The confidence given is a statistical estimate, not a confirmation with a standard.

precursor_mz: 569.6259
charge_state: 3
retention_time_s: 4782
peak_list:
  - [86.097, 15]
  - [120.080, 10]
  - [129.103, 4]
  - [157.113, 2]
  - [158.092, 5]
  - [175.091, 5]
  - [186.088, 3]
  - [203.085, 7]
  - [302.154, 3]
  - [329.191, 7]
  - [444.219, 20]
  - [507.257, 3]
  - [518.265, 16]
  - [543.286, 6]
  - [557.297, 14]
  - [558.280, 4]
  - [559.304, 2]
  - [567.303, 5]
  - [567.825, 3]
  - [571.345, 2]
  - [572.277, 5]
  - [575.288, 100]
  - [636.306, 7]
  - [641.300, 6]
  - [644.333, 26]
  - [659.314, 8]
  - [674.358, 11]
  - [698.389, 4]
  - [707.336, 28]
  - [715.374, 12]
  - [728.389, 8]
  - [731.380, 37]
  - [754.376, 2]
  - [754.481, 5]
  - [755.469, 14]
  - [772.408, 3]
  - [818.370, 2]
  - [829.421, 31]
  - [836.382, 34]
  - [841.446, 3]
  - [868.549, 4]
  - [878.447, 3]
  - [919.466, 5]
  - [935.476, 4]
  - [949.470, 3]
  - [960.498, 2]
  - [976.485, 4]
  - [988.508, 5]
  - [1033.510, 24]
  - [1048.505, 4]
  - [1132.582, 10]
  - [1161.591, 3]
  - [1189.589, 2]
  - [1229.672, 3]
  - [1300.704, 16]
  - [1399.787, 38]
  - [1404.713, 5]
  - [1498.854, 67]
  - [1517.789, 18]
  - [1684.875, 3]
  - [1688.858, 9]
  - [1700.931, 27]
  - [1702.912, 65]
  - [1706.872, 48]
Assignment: SHSLFSLGFGVGTQNR
Certainty: 0.99
Chemical formula: C75H115N23O23
Theoretical neutral mass: 1705.8536 Da
Error: +1.3 ppm
Matched intensity: 35%
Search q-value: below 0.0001
Source protein: 2,3,4,5-tetrahydropyridine-2,6-dicarboxylate N-succinyltransferase (dapD, A0A5E6PNF1)
Species: Pseudomonas fluorescens
Measured neutral mass: 1705.856 Da
Matched peaks: 86.097 (imm(L/I)), 120.080 (imm(F)), 158.092 (y1-NH3), 518.265 (y4), 572.277 (b5), 575.288 (y5), 641.300 (b6-H2O), 659.314 (b6), 674.358 (y6), 731.380 (y7), 754.376 (b7-H2O), 772.408 (b7), 829.421 (b8), 878.447 (y8), 935.476 (y9), 976.485 (b9), 1033.510 (b10), 1132.582 (b11), 1189.589 (b12)

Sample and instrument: The sample is from Pseudomonas fluorescens. Cultures grown 24 h in BHI broth, pelleted; whole-cell lysates urea-denatured, cysteines alkylated with iodoacetamide, trypsin digested; nanoLC-MS/MS on TripleTOF 6600 with information-dependent acquisition, ProteinPilot search against UniProt P. fluorescens. The peptides result from digestion with trypsin. The peptides were measured on TripleTOF 6600.